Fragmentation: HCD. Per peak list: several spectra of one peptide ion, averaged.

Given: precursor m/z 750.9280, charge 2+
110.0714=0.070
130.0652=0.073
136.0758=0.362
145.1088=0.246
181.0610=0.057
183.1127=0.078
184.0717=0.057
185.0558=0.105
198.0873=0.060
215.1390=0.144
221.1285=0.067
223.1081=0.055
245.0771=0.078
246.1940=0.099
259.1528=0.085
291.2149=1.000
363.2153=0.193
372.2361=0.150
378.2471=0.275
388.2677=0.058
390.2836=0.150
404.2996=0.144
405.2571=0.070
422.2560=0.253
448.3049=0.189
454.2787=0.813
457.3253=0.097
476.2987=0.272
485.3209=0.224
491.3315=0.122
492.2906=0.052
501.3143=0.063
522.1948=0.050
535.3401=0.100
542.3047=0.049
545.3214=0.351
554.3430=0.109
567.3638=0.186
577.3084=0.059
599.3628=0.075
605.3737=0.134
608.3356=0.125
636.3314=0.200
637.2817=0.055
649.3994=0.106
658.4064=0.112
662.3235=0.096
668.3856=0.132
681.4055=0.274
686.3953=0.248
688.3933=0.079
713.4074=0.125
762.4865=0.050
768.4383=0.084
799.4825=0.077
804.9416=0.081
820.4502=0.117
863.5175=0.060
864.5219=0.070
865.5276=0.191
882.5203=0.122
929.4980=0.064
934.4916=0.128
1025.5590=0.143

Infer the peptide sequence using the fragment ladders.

The precursor, m/z 750.9280 with charge state 2+, has neutral mass 1499.841 Da.

y series (read from the C-terminus; start 19.018, water plus a proton):
y1 291.2149: +272.1971 = K(+144.10)
y2 454.2787: +163.0638 = Y
y3 567.3638: +113.0851 = L/I
y4 681.4055: +114.0417 = N
y6 865.5276: +184.1221 = a mass that would fit A + L/I
y 1025.5590: +160.0314 = a mass that would fit C + G
Interval from the last y ion to the full peptide (MH+): 475.29 = an unread stretch

From a start of one proton (1.007), the b ions read from the N-terminal end:
b2 363.2153: +362.2080 = a mass that would fit A + F, after taking off the terminal +144.10
b3 476.2987: +113.0834 = L/I
b 636.3314: +160.0327 = a mass that would fit C + G
b 820.4502: +184.1188 = a mass that would fit A + L/I
b 934.4916: +114.0414 = N
Going from the last b ion to the whole peptide (MH+ minus water): 548.35 = an unread stretch

Together the steps give [362.2080 Da]L[160.0327 Da][184.1188 Da]NLYK[+144.1021], with each open stretch written as its mass. Mass does not tell L from I, so L stands for either.

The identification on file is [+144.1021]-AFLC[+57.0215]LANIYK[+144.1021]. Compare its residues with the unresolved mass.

362.2080: [+144.1021]-AF, 362.208 by calculation
160.0327: C[+57.0215], 160.031 by calculation
184.1188: LA, 184.121 by calculation
Whole peptide: calculated 1499.841 Da, measured 1499.841.

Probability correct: 99%
Interpreted peaks:
* 291.2149 = y1+
* 454.2787 = y2+
* 136.0758 = imm Y
* 681.4055 = y4+
* 476.2987 = b3+
* 145.1088 = cleaved tag
* 636.3314 = b4+
* 363.2153 = b2+
* 865.5276 = y6+
* 448.3049 = a3+
* 567.3638 = y3+
* 1025.5590 = y7+
* 934.4916 = b7+
* 608.3356 = a4+
* 820.4502 = b6+